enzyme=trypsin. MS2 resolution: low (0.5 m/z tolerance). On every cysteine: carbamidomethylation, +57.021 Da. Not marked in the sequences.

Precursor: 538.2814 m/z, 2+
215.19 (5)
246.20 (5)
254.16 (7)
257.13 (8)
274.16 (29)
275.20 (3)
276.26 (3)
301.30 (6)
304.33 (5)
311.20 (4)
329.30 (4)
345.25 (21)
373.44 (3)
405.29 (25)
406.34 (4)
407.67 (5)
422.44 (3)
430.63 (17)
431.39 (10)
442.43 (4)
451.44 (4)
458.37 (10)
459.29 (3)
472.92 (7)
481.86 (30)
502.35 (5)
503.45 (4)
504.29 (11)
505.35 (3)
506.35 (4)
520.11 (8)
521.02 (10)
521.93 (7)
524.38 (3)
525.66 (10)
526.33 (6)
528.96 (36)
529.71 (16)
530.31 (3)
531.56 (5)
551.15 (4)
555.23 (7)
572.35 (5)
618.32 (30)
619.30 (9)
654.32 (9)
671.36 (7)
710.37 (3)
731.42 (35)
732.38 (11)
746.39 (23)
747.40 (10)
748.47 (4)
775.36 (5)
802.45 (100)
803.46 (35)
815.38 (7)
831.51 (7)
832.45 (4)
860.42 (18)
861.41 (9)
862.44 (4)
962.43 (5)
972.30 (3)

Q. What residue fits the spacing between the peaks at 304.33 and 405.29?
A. Measured gap 100.96 versus residue mass 101.05: a match to threonine (T).

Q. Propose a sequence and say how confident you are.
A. LCALNVTER (99%)

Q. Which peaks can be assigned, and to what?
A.
| m/z | ion |
|---|---|
| 304.33 | y2 |
| 405.29 | y3 |
| 504.29 | y4 |
| 618.32 | y5 |
| 731.42 | y6 |
| 802.45 | y7 |
| 962.43 | y8 |
| 481.86 | y8++ |
| 274.16 | b2 |
| 345.25 | b3 |
| 458.37 | b4 |
| 572.35 | b5 |
| 671.36 | b6 |
| 257.13 | b2-NH3 |
| 555.23 | b5-NH3 |
| 654.32 | b6-NH3 |
| 246.20 | a2 |
| 528.96 | p-H2O++ |
| 406.34 | y3 iso1 |
| 459.29 | b4 iso1 |
| 505.35 | y4 iso1 |
| 619.30 | y5 iso1 |
| 732.38 | y6 iso1 |
| 803.46 | y7 iso1 |

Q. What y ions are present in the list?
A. y2, y3, y4, y5, y6, y7 and y8.

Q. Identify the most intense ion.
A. m/z 802.45 = y7; the last 7 residues (ALNVTER), charge 1+.

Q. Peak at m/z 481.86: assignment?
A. The peak at m/z 481.86 comes from y8++, that is, the last 8 residues (CALNVTER), charge 2+.